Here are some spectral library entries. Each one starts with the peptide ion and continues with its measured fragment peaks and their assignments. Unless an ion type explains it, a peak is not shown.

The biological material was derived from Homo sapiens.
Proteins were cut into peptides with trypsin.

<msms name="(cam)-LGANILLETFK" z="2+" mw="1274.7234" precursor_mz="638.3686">
<productMz>228.133 299.173 385.219 413.213 489.283 506.268 509.267 524.273 526.300 750.436 863.518 1048.608 1049.610 1105.622</productMz>
<height>5673 3647 2468 3960 1565 2173 1583 5707 3571 7807 2800 5029 5029 9999</height>
<label>"b2" "b3" "a4" "b4" "y8++" "y4-H2O" "b5-NH3" "y4" "b5" "y6" "y7" "y9" "y9 iso1" "y10"</label>
</msms>
Estimated probability: 90%